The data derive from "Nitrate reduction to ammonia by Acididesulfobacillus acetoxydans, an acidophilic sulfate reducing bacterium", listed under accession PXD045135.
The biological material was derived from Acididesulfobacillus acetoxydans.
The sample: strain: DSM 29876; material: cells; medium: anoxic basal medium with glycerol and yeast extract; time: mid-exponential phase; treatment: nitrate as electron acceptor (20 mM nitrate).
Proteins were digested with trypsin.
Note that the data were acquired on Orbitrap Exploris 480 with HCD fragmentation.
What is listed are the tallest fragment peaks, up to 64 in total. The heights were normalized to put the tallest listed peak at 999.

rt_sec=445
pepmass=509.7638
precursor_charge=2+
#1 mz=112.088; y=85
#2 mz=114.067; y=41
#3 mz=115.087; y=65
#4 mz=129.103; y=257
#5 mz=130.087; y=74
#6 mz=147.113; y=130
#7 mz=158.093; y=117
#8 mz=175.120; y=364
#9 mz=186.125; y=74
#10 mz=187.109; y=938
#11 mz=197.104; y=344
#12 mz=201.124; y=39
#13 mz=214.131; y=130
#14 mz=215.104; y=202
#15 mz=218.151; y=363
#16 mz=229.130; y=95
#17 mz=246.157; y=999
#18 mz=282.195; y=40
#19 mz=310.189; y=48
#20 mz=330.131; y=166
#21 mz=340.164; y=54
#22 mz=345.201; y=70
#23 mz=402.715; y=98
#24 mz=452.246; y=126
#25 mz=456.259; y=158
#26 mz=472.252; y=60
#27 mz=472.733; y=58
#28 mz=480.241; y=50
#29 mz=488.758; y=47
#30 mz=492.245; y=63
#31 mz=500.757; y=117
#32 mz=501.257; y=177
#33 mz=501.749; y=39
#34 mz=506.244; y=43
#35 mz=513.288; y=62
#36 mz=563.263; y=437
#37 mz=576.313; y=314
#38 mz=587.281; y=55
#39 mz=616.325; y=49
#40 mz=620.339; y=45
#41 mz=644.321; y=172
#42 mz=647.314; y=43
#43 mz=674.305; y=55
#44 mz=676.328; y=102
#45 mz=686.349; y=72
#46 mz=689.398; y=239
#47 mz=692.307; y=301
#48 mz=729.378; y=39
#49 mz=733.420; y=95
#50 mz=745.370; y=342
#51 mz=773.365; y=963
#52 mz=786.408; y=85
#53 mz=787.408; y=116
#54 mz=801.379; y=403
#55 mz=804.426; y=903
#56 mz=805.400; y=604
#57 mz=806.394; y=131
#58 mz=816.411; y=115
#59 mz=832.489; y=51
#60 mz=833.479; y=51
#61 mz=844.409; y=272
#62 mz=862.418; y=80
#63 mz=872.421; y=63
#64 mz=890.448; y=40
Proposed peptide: DVDISRDAK
How sure: probable, 90%
Other contenders: none found
Chemical formula: C41H71N13O17 | Mass error: +3.9 ppm | Observed mass: 1017.513 Da | Residues the ladder does not order: S5-R6
Peak assignments:
ion	m/z
y1	147.11
y2	218.15
y5	576.31
y6	689.40
y6(2+)	345.20
y7	804.43
y7(2+)	402.72
y8(2+)	452.25
b2	215.10
b3	330.13
b6	686.35
b7	801.38
b8	872.42
y1-H2O	129.10
y1-NH3	130.09
y2-NH3	201.12
y4-NH3	472.25
y7-H2O	786.41
a2	187.11
precursor-H2O(2+)	500.76
precursor-NH3(2+)	501.26
R-NH3 immonium	112.09
Further peaks fit a co-eluting peptide: GRIEGMEAR [z=2] - y1 175.12, b2 214.13, y2 246.16, b4 456.26, y4 506.24, y5 563.26, b6 644.32, y6 692.31, b7 773.37